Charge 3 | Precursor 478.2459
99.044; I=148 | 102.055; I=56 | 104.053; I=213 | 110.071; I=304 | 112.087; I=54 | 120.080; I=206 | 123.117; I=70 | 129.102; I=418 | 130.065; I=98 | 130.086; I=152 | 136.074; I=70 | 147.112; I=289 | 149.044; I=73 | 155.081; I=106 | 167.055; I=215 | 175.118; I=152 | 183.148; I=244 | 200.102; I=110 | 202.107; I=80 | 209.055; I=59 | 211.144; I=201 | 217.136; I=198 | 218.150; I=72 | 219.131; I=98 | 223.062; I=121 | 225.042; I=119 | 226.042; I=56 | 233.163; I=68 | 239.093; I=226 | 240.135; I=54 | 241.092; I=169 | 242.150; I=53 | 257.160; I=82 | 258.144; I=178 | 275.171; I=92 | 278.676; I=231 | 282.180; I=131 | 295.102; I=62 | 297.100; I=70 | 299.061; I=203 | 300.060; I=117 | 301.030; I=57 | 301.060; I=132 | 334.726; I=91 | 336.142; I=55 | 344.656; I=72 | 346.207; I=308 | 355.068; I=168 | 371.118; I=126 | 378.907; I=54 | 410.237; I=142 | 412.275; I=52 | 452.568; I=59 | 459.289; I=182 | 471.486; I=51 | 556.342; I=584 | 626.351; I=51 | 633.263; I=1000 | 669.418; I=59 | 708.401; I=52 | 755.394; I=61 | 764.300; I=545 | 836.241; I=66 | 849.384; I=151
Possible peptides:
1) MRTEDMLPIAQK [0.99]
Mods: none
Elemental formula: C60H105N17O19S2
Mass error: -3.9 ppm
Intensity explained: 48%
Backbone bonds with an ion: 7 of 11
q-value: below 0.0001
Protein's organism: Nitrospira moscoviensis
Observed mass: 1431.716 Da
Fragment matches: 147.112: y1, 275.171: y2, 346.207: y3, 459.289: y4, 556.342: y5, 278.676: y5++, 669.418: y6, 633.263: b5, 764.300: b6, 129.102: y1-H2O, 130.086: y1-NH3, 257.160: y2-H2O, 258.144: y2-NH3, 282.180: internal PIA, 410.237: internal PIAQ, 102.055: imm E, 104.053: imm M, 112.087: imm R-NH3

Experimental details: The sample under study is from Nitrospira moscoviensis. Sample details: run type: fraction series; strain: M-1; genome: NZ_CP011801.1; material: cells; medium: NOB mineral salts medium with nitrite; setting: membrane bioreactor, steady state; extract: soluble protein fraction, high pH reversed-phase fractionated; fraction: high pH fraction 8. Cleaved with trypsin. Spectra from Q Exactive.